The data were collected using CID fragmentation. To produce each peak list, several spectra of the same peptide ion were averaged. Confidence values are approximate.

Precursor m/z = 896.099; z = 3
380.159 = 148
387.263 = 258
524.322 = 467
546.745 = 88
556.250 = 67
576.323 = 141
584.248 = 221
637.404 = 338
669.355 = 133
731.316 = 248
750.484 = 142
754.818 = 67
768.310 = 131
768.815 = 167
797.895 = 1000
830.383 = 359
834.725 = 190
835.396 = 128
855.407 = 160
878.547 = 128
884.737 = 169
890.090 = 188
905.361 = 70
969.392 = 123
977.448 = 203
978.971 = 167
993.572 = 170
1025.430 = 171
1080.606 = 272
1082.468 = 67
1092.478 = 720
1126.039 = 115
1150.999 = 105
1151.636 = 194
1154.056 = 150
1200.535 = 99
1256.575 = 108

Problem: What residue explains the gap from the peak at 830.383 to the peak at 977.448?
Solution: Gap of 147.065 observed, consistent with residue mass 147.068 for phenylalanine (F).

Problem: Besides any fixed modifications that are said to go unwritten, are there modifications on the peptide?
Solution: Yes, modified as follows: carbamidomethylation on C12.

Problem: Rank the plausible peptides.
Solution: GQGHGFFVFDPC[Carbamidomethyl]GEASDQLIHVIR (confidence 0.99)

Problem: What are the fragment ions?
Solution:
797.895 y14++
1092.478 b10
524.322 y4
830.383 b8
637.404 y5
1080.606 y9
387.263 y3
731.316 b7
584.248 b6
977.448 b9
1151.636 y10
890.090 p-H2O+++
1025.430 b19++
993.572 y8
768.815 b14++ M+1
855.407 y15++
1154.056 y20++
380.159 b4
750.484 y6
576.323 y10++
669.355 y12++
768.310 b14++
878.547 y7
1256.575 b23++
546.745 b10++
556.250 a6

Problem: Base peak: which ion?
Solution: The ion y14++ accounts for m/z 797.895: the last 14 residues (PCGEASDQLIHVIR), charge 2+.

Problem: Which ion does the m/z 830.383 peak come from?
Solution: For m/z 830.383, the assignment is b8: the first 8 residues (GQGHGFFV), charge 1+.